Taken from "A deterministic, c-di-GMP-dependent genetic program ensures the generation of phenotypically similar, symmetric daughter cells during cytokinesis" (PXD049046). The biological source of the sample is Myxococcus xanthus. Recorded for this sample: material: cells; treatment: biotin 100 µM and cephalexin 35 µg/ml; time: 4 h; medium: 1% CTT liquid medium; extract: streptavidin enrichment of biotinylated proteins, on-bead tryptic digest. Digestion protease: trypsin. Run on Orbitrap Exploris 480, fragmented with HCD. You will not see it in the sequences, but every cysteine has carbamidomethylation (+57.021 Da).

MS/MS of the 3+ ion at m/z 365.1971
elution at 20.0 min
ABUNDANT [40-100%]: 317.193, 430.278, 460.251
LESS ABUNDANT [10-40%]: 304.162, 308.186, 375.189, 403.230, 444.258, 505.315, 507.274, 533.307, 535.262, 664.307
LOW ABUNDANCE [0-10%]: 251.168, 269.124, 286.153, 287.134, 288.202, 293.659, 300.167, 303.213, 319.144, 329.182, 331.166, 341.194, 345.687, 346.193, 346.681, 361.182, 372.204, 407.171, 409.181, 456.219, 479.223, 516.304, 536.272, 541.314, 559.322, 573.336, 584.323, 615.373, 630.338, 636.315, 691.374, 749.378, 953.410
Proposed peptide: KWGYELAAR (very strong)
Formula: C51H76N14O13; Theoretical neutral mass: 1092.5716 Da; Explained intensity: 40%; Cleavages seen: 4 of 8; Observed mass: 1092.569 Da; Order taken from the database: K1-G3, A7-R9
Interpreted peaks: [(300.167, "y3-NH3"), (317.193, "y3"), (372.204, "b3"), (407.171, "WGY internal"), (430.278, "y4"), (507.274, "a4"), (535.262, "b4"), (541.314, "y5-H2O"), (559.322, "y5"), (636.315, "a5"), (664.307, "b5")]